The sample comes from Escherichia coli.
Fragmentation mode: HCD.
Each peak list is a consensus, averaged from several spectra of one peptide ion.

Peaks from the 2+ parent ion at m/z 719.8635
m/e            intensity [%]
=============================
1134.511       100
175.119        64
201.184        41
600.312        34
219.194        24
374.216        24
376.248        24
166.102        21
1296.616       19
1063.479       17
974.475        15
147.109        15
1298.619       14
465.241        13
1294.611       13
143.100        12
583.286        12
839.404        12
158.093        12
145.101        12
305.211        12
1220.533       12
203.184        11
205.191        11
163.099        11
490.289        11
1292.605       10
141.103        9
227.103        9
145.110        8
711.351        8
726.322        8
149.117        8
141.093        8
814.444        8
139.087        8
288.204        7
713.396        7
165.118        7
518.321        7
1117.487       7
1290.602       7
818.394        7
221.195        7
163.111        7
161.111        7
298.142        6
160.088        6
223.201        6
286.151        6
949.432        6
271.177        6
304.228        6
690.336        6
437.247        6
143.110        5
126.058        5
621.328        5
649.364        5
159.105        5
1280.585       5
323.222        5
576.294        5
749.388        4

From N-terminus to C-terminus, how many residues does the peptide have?
Number of residues: 10.

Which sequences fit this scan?
- [iTRAQ8plex]-ANMQNC[Carbamidomethyl]GALR, probability 99%

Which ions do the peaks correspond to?
1134.511 [b8-NH3], 175.119 [y1], 376.248 [b1], 1063.479 [y9], 158.093 [y1-NH3], 305.211 [intact tag], 490.289 [b2], 711.351 [prec-NH3²⁺], 288.204 [y2], 818.394 [y7], 949.432 [y8], 271.177 [y2-NH3], 690.336 [y6], 621.328 [b3], 576.294 [y5], 749.388 [b4]

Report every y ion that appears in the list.
y1, y2, y5, y6, y7, y8 and y9.

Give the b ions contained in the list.
b1, b2, b3 and b4.

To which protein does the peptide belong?
4-alpha-glucanotransferase (malQ, P15977), residues 437 to 446.

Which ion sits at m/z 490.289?
Peak m/z 490.289 -> b2: the first 2 residues (AN), charge 1+.